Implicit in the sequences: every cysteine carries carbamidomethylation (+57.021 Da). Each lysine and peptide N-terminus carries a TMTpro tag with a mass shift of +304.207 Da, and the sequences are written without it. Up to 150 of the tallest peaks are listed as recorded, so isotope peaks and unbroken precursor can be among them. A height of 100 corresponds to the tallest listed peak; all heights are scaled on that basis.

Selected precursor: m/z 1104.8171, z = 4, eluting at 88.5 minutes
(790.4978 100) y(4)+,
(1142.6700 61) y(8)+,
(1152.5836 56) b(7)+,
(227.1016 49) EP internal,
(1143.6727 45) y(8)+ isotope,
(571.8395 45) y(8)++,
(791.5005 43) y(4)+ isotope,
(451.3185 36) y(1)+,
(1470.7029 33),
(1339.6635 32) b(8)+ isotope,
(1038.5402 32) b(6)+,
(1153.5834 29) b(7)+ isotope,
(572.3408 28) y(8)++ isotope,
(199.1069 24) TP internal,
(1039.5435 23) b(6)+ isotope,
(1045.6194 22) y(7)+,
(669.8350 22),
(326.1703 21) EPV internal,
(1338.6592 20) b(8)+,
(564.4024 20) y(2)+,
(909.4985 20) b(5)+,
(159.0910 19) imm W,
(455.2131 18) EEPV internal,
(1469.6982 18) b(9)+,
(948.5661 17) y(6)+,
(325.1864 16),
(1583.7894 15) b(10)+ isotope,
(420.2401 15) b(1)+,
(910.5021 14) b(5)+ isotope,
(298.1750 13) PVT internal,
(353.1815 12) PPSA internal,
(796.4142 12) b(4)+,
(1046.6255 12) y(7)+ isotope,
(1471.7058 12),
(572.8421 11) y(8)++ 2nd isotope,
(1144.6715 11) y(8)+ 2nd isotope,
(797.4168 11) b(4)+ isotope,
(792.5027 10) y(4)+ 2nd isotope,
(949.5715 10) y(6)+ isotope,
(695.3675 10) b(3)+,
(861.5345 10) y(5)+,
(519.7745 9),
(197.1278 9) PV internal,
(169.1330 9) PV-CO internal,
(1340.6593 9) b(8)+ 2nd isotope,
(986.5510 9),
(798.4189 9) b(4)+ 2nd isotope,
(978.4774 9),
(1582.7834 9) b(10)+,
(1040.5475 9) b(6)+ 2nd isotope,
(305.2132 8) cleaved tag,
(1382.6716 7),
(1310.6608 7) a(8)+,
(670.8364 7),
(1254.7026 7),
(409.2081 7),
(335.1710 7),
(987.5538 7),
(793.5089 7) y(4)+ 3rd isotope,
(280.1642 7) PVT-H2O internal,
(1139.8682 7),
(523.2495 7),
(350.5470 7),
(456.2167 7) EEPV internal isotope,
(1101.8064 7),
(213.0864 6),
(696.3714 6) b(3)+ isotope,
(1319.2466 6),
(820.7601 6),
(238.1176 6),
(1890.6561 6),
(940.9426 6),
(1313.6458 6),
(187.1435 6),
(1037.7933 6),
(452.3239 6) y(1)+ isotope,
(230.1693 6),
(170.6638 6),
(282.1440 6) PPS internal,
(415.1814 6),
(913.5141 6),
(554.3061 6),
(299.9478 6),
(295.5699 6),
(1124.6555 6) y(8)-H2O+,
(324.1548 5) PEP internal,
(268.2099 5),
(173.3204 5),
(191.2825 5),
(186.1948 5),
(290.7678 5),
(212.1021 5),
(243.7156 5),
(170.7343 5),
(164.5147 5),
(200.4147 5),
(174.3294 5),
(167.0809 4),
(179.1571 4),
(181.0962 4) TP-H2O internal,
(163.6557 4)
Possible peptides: {"DFQTLENWMLQTLNEEPVTPEPEVEPPSAPELK": "99%"}
Calculated mass: 4415.2380 Da
Precursor error: +0.3 ppm
Bonds covered: 16 of 32
From protein: Thioredoxin domain-containing protein 5 (TXNDC5, Q8NBS9)
Position in protein: 156-188
Measured neutral mass: 4415.239 Da

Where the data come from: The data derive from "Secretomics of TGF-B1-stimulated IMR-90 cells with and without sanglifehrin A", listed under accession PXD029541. Derived from Homo sapiens. The study asks whether the natural product sanglifehrin A, which targets the collagen chaperone cyclophilin B, reduces collagen secretion by activated myofibroblasts. The secreted proteins of TGF-beta1-stimulated IMR-90 lung fibroblasts, with and without sanglifehrin A, were profiled by TMT-labelled quantitative proteomics. Each run holds a fraction of one multiplexed pool. Recorded for this sample: strain: IMR-90; material: lung fibroblast culture supernatant (secretome); method: TMT multiplexed, Orbitrap Fusion Lumos; extract: tryptic peptides. Digestion enzyme: trypsin.